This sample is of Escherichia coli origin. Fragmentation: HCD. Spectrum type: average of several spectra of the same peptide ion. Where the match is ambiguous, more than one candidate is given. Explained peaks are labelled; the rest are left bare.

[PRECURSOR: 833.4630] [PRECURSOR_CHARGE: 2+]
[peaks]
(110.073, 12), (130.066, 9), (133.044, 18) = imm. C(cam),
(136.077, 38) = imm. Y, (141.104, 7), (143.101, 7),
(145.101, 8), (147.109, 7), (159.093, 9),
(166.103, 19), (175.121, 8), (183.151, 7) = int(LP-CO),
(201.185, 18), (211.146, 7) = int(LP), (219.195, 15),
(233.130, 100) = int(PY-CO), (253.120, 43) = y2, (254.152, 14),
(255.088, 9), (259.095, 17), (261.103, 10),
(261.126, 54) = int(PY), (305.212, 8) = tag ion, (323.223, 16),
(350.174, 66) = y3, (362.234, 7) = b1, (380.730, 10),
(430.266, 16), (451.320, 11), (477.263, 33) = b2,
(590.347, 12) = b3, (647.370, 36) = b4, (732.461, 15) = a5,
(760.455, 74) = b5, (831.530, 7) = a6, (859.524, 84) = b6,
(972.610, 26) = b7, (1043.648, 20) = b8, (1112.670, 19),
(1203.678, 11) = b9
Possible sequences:
1. [+304.2054]-GDLGLVIAC[+57.0215]LPYA: 0.99
Mods: an iTRAQ 8-plex tag on the N-terminus and carbamidomethylation on C9; Molecular formula: C69[13C]7H124N17[15N]O21S; Monoisotopic mass: 1664.9114 Da; Stretches of unproven order: Y12-A13